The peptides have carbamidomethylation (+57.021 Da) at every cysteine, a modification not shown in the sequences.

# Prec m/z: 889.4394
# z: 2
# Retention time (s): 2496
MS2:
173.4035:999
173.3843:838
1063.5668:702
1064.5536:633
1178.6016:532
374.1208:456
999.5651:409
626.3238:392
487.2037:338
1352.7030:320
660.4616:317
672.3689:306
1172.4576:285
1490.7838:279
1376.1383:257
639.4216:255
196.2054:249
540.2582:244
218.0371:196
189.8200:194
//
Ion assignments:
y4: 540.26
y9: 1063.57
y10: 1178.60
b3: 374.12
b4: 487.20
y9-CH4SO: 999.57
Peptide matches:
* EDEIIDPVIVDFM(+15.99)AR [90%]
Monoisotopic mass: 1776.8604 Da | Error: +2.2 ppm | Share of listed intensity explained: 33% | Bond coverage: 5 of 14 | Protein's organism: Ferrimicrobium acidiphilum | Neutral mass: 1776.864 Da | Stretches of unproven order: E1-E3, P7-D11, F12-R15

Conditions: Sample source (organism): Ferrimicrobium acidiphilum DSM 19497. Conditions of this sample: run type: fraction series; strain: DSM 19497; material: cells; fraction: basic reverse phase fraction 06. The protease used was trypsin. Recorded with HCD fragmentation (instrument: Orbitrap Fusion).